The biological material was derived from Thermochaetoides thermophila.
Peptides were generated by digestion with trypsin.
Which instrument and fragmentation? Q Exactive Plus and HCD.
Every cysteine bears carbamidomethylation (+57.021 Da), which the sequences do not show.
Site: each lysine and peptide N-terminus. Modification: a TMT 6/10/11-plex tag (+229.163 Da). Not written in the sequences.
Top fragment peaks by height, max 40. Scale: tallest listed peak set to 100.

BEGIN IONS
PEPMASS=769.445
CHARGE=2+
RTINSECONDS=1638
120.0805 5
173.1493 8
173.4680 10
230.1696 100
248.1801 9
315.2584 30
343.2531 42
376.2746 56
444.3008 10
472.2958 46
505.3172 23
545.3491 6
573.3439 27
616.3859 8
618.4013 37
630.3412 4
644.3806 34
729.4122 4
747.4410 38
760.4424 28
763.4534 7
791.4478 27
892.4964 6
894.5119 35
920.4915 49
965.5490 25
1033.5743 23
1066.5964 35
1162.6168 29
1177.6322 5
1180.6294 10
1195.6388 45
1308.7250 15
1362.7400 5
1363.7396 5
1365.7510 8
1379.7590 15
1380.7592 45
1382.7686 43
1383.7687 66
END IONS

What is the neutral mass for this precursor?
1536.875 Da, i.e. (m/z − 1.00728) × 2.

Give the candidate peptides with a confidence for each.
IETAFELEK - 99%

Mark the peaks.
immonium F = 120.08, intact tag = 230.17, a(1)+ = 315.26, b(1)+ = 343.25, y(1)+ = 376.27, a(2)+ = 444.30, b(2)+ = 472.30, y(2)+ = 505.32, a(3)+ = 545.35, b(3)+ = 573.34, a(4)+ = 616.39, y(3)+ = 618.40, b(4)+ = 644.38, y(4)+ = 747.44, precursor-H2O++ = 760.44, a(5)+ = 763.45, b(5)+ = 791.45, a(6)+ = 892.50, y(5)+ = 894.51, b(6)+ = 920.49, y(6)+ = 965.55, b(7)+ = 1033.57, y(7)+ = 1066.60, b(8)+ = 1162.62, y(8)-H2O+ = 1177.63, y(8)+ = 1195.64

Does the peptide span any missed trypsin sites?
Zero missed sites.

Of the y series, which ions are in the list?
y1, y2, y3, y4, y5, y6, y7 and y8.